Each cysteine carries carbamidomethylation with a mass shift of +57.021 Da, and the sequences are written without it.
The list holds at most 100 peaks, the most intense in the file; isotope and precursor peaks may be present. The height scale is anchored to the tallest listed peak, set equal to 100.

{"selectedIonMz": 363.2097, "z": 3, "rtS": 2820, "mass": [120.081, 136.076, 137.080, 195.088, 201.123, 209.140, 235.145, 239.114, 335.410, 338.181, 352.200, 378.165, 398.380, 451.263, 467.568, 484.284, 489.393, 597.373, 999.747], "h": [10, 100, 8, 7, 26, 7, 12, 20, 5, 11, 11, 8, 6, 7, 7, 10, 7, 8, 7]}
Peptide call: YVDLITHVK, very likely
Modifications: none
Chemical formula: C51H82N12O14
Calculated monoisotopic mass: 1086.6073 Da
Explained intensity: 71%
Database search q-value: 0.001
Taxon: Proteus mirabilis
Order not shown by the fragments: Y1-D3, T6-K9
Peak assignments:
immonium Y: 136.076
immonium Y isotope: 137.080
a(2): 235.145
int TH: 239.114
int THV: 338.181
int ITH: 352.200
b(3): 378.165
int ITHV: 451.263
y(4): 484.284
y(5): 597.373

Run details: Species listed for the study: Candida albicans and Proteus mirabilis HI4320. Recorded for this sample: strain: HI4320; medium: KBM cell culture medium; treatment: none (unconditioned medium); time: 5 h. Protease: trypsin. The instrument in this experiment was Q Exactive HF.